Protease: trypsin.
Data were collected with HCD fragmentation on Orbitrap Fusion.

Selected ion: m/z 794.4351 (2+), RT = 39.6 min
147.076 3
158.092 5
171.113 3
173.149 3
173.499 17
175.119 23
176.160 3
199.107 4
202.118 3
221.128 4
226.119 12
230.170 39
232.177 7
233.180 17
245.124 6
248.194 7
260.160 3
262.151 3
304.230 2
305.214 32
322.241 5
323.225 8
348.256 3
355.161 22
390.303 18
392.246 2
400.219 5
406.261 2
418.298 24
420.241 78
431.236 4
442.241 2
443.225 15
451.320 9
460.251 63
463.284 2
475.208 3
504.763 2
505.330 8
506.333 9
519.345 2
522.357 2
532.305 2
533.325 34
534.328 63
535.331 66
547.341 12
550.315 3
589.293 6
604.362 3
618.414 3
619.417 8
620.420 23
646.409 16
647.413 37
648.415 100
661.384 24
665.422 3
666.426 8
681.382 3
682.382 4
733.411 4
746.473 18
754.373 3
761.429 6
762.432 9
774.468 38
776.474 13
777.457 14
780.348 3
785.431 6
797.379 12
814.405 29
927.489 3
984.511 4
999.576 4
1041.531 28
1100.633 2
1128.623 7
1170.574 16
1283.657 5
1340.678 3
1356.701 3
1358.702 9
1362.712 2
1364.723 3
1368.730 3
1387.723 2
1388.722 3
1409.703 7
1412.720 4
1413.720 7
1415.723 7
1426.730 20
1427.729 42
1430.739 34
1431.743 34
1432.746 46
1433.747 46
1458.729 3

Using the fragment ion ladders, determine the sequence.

Taking the precursor at m/z 794.4351 with its charge of 2+, we get a neutral mass of 1586.856 Da.

y series, C-terminal end first, starting from the mass of water plus a proton (19.018):
y1 175.119: +156.101 = R
y2 262.151: +87.032 = S
y4 460.251: +198.100 = maybe P + T; order not shown
y5 589.293: +129.042 = E
y7 814.405: +225.112 = maybe P + Q; order not shown
y8 927.489: +113.084 = L/I
y9 984.511: +57.022 = G
y10 1041.531: +57.020 = G
y11 1170.574: +129.043 = E
From the final y ion to the whole peptide (MH+): 417.29 = L/I with the terminal +304.21

b series, read from the N-terminus, beginning at a proton (1.007):
b1 418.298: +417.291 = L/I with the terminal +304.21
b2 547.341: +129.043 = E
b3 604.362: +57.021 = G
b4 661.384: +57.022 = G
b5 774.468: +113.084 = L/I
b7 999.576: +225.108 = maybe P + Q; order not shown
b8 1128.623: +129.047 = E

Together the steps give (tmtpro)-LEGGL<gap 225.108>E<gap 198.100>SR, with each open stretch written as its mass. Leu and Ile weigh the same, so both are written L.

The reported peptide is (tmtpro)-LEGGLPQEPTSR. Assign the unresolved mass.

225.108: PQ, 225.111 by calculation
198.100: PT, 198.100 by calculation
The peptide's calculated mass is 1586.859 Da.

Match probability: 0.99
Matched peaks:
m/z 158.092: y1-NH3
m/z 175.119: y1
m/z 245.124: y2-NH3
m/z 262.151: y2
m/z 305.214: whole tag
m/z 355.161: int. PQE
m/z 390.303: a1
m/z 418.298: b1
m/z 442.241: y4-H2O
m/z 443.225: y4-NH3
m/z 460.251: y4
m/z 519.345: a2
m/z 547.341: b2
m/z 589.293: y5
m/z 604.362: b3
m/z 661.384: b4
m/z 746.473: a5
m/z 774.468: b5
m/z 785.431: parent-H2O(2+)
m/z 797.379: y7-NH3
m/z 814.405: y7
m/z 927.489: y8
m/z 984.511: y9
m/z 999.576: b7
m/z 1041.531: y10
m/z 1100.633: a8
m/z 1128.623: b8
m/z 1170.574: y11